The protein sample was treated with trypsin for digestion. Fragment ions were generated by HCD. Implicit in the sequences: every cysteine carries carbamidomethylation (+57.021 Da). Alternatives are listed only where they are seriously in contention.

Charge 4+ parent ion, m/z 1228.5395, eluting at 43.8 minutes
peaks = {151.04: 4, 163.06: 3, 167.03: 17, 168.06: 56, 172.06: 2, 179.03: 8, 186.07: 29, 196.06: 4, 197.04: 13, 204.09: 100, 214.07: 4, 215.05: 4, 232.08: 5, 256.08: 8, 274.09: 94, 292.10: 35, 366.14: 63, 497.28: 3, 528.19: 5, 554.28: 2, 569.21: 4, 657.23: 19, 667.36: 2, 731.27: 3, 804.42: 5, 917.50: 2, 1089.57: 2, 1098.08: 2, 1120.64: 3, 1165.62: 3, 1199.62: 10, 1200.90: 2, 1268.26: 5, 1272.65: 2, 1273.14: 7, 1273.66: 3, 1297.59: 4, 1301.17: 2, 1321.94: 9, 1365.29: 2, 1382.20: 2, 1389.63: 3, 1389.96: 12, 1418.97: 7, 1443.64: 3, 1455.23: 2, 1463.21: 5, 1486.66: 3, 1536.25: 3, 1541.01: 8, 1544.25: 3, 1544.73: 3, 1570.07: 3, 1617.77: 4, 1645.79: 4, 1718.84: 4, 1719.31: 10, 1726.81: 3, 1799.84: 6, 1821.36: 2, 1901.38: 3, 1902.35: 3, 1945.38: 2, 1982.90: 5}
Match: LGSFEGLVN(HexNAc5Hex6Fuc1NeuAc2)LTFIHLQHNR (90%)
Precursor mass error: +0.3 ppm
Backbone bonds with an ion: 5 of 18
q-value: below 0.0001
Assignments:
m/z 204.09: ox HexNAc
m/z 274.09: ox NeuAc-H2O
m/z 366.14: ox HexHexNAc
m/z 168.06: ox HexNAc-2H2O
m/z 292.10: ox NeuAc
m/z 186.07: ox HexNAc-H2O
m/z 657.23: ox HexHexNAcNeuAc
m/z 1199.62: Y1^2
m/z 804.42: y6
m/z 528.19: ox Hex2HexNAc
m/z 1463.21: Y4^2
m/z 1544.25: Y5^2
m/z 1165.62: y9
m/z 1272.65: Y1+Fuc^2
m/z 917.50: y7
m/z 1301.17: Y2^2
m/z 667.36: y5
m/z 1098.08: Y0^2
m/z 554.28: y4